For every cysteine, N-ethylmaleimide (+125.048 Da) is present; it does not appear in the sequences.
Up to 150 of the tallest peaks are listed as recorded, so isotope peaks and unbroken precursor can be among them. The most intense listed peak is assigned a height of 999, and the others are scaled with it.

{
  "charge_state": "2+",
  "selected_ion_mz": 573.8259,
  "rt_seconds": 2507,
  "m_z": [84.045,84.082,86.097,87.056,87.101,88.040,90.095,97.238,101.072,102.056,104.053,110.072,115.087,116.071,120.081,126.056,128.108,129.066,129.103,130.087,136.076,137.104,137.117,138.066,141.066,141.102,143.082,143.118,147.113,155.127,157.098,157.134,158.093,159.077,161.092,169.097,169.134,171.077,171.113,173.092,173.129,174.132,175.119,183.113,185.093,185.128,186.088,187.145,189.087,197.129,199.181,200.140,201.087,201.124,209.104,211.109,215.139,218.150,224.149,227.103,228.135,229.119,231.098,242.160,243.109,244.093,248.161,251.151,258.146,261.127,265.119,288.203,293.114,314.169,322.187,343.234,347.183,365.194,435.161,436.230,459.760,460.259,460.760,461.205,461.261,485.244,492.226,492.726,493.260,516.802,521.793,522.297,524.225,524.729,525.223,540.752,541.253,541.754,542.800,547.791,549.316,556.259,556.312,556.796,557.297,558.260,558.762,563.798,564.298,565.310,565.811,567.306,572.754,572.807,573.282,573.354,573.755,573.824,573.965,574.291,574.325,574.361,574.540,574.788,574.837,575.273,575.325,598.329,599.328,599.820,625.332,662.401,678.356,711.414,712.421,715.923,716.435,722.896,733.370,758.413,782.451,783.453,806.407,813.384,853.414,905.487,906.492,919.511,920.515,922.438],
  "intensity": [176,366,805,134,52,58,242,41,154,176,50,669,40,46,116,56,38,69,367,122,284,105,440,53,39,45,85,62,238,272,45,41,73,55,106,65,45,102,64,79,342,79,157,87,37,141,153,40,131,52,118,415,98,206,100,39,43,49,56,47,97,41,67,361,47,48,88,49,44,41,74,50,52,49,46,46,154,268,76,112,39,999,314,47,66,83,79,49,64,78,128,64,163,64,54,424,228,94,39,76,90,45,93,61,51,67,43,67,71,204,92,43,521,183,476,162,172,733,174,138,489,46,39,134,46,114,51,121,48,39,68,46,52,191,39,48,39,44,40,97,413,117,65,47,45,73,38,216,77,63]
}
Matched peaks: 84.045 E-H2O immonium; 86.097 L/I immonium; 87.056 a1+; 87.101 L/I immonium isotope; 102.056 E immonium; 110.072 H immonium; 137.117 y1-H2O+; 155.127 y1+; 157.134 internal AI-CO; 185.128 internal AI; 200.140 a2+; 209.104 internal HA; 211.109 b2-NH3+; 224.149 y2-H2O+; 228.135 b2+; 242.160 y2+; 244.093 internal NE; 251.151 internal LH; 322.187 internal LHA; 347.183 b3-H2O+; 365.194 b3+; 436.230 b4+; 460.259 y8++; 460.760 y8++ isotope; 461.261 y8++ 2nd isotope; 485.244 y4+; 516.802 y9++; 549.316 b5+; 565.310 parent-NH3++; 565.811 parent-NH3++ isotope; 573.824 parent++; 574.325 parent++ isotope; 598.329 y5+; 599.328 y5+ isotope; 662.401 b6+; 711.414 y6+; 712.421 y6+ isotope; 782.451 y7+; 783.453 y7+ isotope; 905.487 b8+; 906.492 b8+ isotope; 919.511 y8+; 920.515 y8+ isotope
Plausible peptides:
#1 NLHAILNESK(+8.01): firm, 99%
Chemical formula: C43[13C]6H83N13[15N]2O16
Calculated mass: 1145.6284 Da
Error: +7.7 ppm
Matched intensity: 46%
Backbone bonds with an ion: 8 of 9
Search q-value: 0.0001
Protein: LD45266p (Dmel\CG1575, Q9W3K4)
Species: Drosophila melanogaster
Measured neutral mass: 1145.637 Da
Residues whose order the peaks leave open: N7-E8

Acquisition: The sample comes from Drosophila melanogaster. Sample conditions: strain: S2R+; material: cells; silac mix: Hakai knockdown (heavy) vs lacZ control knockdown (light), forward. Protease used: trypsin. Fragmentation by HCD; spectra measured on Q Exactive Plus.